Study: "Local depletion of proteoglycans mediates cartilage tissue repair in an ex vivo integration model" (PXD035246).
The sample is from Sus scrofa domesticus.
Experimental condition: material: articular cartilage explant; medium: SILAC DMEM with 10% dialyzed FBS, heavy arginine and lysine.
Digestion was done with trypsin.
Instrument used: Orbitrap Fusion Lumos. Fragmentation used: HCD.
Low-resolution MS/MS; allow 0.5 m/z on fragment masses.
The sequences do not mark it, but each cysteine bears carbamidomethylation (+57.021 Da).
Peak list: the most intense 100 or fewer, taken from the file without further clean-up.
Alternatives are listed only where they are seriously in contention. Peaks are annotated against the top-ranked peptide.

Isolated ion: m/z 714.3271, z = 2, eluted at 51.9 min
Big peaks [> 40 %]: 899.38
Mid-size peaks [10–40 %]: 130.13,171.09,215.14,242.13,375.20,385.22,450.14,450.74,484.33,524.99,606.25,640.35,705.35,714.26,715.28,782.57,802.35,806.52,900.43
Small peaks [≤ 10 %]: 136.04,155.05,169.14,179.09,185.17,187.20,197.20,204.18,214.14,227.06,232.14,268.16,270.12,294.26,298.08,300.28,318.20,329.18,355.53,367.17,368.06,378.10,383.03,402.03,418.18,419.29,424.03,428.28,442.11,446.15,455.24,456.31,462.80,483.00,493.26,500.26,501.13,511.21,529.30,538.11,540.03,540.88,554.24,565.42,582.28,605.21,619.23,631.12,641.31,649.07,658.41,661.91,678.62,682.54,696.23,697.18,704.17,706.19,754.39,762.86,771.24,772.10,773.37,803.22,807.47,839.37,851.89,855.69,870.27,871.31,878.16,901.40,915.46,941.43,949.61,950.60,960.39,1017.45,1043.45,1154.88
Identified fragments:
mz,ion
375.20,y3
446.15,y4
606.25,y5
802.35,y7
899.38,y8
450.14,y8++
1043.45,y10
298.08,b2
385.22,b3
442.11,b4
529.30,b5
130.13,y1-NH3
428.28,y4-H2O
367.17,b3-H2O
511.21,b5-H2O
270.12,a2
501.13,a5
803.22,y7 13C
900.43,y8 13C
Candidate peptides: {"(pyro)-QWSGSPPVCAPMK": "confident, 99%"}
Mods: cyclisation to pyroglutamate on the N-terminus; Calculated mass: 1426.6373 Da; Mass error: +1.6 ppm; Explained intensity: 34%; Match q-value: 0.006; Protein match: Sushi repeat-containing protein SRPX2 (SRPX2, A0A4X1W4A0); Organism: Sus scrofa; Neutral mass: 1426.640 Da; Residues the ladder does not order: Q1-W2, P7-V8, P11-K13